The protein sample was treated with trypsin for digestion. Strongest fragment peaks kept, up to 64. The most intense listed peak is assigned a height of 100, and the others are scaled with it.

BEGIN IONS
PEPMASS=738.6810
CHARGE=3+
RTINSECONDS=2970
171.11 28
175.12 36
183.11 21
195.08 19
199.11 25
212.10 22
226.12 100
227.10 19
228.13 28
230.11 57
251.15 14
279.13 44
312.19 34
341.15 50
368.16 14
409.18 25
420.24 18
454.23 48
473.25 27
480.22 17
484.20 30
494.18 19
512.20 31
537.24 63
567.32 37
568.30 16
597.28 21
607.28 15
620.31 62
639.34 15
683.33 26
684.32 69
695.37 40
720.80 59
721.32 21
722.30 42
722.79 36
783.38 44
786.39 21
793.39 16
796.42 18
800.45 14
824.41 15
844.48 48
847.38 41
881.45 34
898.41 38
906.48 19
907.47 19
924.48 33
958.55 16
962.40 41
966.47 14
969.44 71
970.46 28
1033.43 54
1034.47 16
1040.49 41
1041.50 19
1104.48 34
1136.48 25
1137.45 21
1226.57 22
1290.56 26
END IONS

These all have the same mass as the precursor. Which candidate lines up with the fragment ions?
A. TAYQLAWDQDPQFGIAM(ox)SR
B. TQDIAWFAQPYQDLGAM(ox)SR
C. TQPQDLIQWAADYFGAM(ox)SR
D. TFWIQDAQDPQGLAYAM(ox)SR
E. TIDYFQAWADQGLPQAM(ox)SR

TQPQDLIQWAADYFGAM(ox)SR, listed as C. Compare the matched b and y ions: 3 for A, 5 for B, 14 for C, 3 for D and 3 for E.

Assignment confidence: 99%
Peak assignments:
969.44: y(9)-CH4SO+
684.32: y(6)+
537.24: y(5)+
620.31: y(6)-CH4SO+
230.11: b(2)+
1033.43: y(9)+
341.15: internal-PQD
454.23: internal-PQDL
783.38: y(7)-CH4SO+
962.40: y(8)+
847.38: y(7)+
695.37: internal-PQDLIQ
898.41: y(8)-CH4SO+
567.32: internal-PQDLI
175.12: y(1)+
1104.48: y(10)+
924.48: b(8)+
473.25: y(5)-CH4SO+
683.33: b(6)+
1290.56: y(11)+
409.18: y(3)+
212.10: b(2)-H2O+
906.48: b(8)-H2O+
796.42: b(7)+
480.22: y(4)+